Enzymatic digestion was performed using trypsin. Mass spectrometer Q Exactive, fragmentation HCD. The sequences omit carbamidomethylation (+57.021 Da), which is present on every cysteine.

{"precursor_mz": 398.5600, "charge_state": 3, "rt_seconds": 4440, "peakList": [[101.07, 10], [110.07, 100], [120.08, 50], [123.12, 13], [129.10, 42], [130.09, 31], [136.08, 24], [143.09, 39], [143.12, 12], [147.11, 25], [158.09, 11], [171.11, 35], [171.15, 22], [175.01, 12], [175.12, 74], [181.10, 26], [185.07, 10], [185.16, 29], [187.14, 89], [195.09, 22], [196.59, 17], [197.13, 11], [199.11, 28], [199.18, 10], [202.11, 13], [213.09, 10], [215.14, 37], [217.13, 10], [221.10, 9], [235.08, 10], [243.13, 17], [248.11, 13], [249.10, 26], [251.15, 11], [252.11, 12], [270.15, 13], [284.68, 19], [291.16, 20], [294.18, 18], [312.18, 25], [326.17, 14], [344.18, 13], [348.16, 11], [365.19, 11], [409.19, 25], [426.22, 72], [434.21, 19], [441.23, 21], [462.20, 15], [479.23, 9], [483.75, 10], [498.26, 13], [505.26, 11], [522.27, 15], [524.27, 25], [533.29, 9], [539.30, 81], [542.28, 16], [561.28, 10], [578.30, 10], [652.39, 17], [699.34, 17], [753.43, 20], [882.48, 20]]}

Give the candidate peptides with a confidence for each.
PTLETILNHR
How sure: 99%

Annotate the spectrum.
110.07 [immonium H], 187.14 [int(TL-CO)], 539.30 [y4], 175.12 [y1], 426.22 [y3], 215.14 [int(TL)], 171.11 [a2], 199.11 [b2], 181.10 [b2-H2O], 524.27 [b5-H2O], 312.18 [y2], 409.19 [y3-NH3], 441.23 [b4], 753.43 [y6], 294.18 [b3-H2O], 652.39 [y5], 243.13 [int(LE)], 542.28 [b5], 522.27 [y4-NH3], 326.17 [int(TLE-H2O)], 270.15 [y4 2+], 344.18 [int(TLE)], 252.11 [int(NH)], 197.13 [int(TL-H2O)], 158.09 [y1-NH3], 365.19 [int(LNH)]

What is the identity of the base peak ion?
The peak at m/z 110.07 is assigned to immonium H, which represents the immonium ion of histidine.

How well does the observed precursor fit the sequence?
That is an error of +1.5 ppm, since the calculated m/z is 398.5594.